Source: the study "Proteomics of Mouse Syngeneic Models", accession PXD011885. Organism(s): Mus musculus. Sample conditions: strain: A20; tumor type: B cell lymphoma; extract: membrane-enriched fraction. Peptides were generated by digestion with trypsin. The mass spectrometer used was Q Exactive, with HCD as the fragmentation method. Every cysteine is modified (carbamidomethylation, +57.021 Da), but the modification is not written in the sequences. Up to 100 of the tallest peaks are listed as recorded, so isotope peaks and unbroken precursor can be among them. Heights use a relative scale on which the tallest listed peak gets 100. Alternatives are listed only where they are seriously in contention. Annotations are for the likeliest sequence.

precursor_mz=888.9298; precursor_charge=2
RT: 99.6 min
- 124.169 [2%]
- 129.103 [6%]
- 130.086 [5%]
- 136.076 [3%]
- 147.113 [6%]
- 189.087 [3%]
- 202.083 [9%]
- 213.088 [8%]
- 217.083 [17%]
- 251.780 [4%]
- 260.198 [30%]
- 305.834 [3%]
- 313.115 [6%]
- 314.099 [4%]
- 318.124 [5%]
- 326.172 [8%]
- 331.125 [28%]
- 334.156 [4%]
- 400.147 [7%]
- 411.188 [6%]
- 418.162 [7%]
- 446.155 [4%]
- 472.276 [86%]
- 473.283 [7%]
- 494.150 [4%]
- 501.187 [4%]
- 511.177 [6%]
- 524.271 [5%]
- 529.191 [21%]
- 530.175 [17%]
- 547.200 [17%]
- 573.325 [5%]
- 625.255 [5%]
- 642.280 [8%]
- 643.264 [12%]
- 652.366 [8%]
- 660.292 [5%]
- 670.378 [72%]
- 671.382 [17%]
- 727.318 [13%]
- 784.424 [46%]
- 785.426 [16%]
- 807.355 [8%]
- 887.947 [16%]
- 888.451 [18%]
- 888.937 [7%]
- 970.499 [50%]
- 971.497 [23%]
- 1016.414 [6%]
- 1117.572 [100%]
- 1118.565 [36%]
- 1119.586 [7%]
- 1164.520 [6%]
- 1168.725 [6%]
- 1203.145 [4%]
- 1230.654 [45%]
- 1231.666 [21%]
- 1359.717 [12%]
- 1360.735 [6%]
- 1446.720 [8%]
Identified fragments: y1-H2O+ at 129.103, y1-NH3+ at 130.086, y1+ at 147.113, a2+ at 189.087, internal NS at 202.083, internal PD at 213.088, b2+ at 217.083, y2+ at 260.198, b3-H2O+ at 313.115, b3-NH3+ at 314.099, internal PDI at 326.172, b3+ at 331.125, internal FW at 334.156, b4-H2O+ at 400.147, internal PTPD at 411.188, b4+ at 418.162, internal DNSE at 446.155, y4+ at 472.276, y4+ 13C at 473.283, internal PTPDI at 524.271, b5-H2O+ at 529.191, b5-NH3+ at 530.175, b5+ at 547.200, y5+ at 573.325, b6-H2O+ at 642.280, b6-NH3+ at 643.264, y6-H2O+ at 652.366, b6+ at 660.292, y6+ at 670.378, y6+ 13C at 671.382, y7+ at 784.424, y7+ 13C at 785.426, b7+ at 807.355, y8+ at 970.499, y8+ 13C at 971.497, y9+ at 1117.572, y9+ 13C at 1118.565, y10+ at 1230.654, y10+ 13C at 1231.666, y11+ at 1359.717, y12+ at 1446.720
Peptide: TDNSEIFWNPTPDIK, probability 99%
PTMs: none
Monoisotopic mass: 1775.8366 Da
Precursor mass error: +4.7 ppm
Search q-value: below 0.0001
Protein match: Oxysterol-binding protein-related protein 8 (Osbpl8, B9EJ86)
Organism: Mus musculus
Order taken from the database: T1-D2, P12-D13